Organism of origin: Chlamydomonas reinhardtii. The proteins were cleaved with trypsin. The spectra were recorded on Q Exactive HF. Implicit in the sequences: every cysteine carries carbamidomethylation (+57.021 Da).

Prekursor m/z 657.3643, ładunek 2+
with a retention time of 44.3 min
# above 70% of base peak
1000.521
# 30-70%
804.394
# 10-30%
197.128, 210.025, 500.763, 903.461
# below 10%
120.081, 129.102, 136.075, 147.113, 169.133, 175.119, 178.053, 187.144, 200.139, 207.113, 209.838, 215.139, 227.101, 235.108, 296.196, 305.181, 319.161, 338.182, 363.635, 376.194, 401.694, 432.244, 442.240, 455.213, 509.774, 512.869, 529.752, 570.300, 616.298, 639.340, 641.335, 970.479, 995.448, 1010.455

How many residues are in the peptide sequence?
A total of 12 residues.

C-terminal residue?
That is lysine (K).

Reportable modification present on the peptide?
No reportable modification.

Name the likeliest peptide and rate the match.
ITVPVYAQHGTK (prob. 0.99)

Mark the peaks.
129.102 y1-H2O, 136.075 immonium Y, 147.113 y1, 187.144 a2, 197.128 b2-H2O, 207.113 YA-CO internal, 215.139 b2, 235.108 YA internal, 296.196 b3-H2O, 305.181 y3, 442.240 y4, 500.763 y9++, 570.300 y5, 641.335 y6, 804.394 y7, 903.461 y8, 1000.521 y9